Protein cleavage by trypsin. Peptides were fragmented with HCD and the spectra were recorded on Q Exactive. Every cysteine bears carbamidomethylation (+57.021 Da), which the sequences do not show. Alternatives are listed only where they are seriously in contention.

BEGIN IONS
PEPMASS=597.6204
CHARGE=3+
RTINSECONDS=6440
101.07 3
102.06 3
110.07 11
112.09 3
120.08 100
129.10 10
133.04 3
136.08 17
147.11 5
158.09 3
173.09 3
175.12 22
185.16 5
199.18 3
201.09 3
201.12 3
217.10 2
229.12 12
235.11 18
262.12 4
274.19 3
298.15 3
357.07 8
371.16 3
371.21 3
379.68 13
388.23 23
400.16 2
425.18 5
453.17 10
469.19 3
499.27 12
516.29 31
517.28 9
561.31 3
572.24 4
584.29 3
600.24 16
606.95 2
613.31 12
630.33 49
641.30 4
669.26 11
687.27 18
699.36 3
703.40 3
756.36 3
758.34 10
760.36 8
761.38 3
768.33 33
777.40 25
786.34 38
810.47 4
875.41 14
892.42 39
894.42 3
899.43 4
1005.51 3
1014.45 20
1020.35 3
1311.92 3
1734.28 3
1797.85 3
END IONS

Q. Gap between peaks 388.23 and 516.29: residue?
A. Subtraction gives 128.06, which matches the residue mass of glutamine (Q) (128.06).

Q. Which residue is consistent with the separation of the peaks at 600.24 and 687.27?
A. The separation is 87.03, consistent with serine (S) at residue mass 87.03.

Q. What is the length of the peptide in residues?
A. Residues: 15.

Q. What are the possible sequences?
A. AEDHFSVIDFNQNVR
Probability: 0.99

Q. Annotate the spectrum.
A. imm(Q) (101.07), imm(E) (102.06), imm(H) (110.07), imm(R-NH3) (112.09), imm(F) (120.08), y1-NH3 (158.09), a2 (173.09), y1 (175.12), b2 (201.09), internal ID-CO (201.12), internal FS-H2O (217.10), internal ID (229.12), internal FS (235.11), internal FN (262.12), y2 (274.19), y3-NH3 (371.21), y3 (388.23), internal DHF (400.16), a4 (425.18), b4 (453.17), y4-NH3 (499.27), y4 (516.29), a5 (572.24), b5 (600.24), y5-NH3 (613.31), y5 (630.33), b6-H2O (669.26), b6 (687.27), a7 (758.34), y6-NH3 (760.36), b7-H2O (768.33), y6 (777.40), b7 (786.34), y7-NH3 (875.41), y7 (892.42), b8 (899.43), y8 (1005.51), b9 (1014.45)

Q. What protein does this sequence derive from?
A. Inter-alpha-trypsin inhibitor heavy chain 2 (EGK_19441, G7N1J8), residues 342 to 356 (not unique: other genes encoding it, 1).

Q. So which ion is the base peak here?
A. m/z 120.08 is imm(F): the immonium ion of phenylalanine.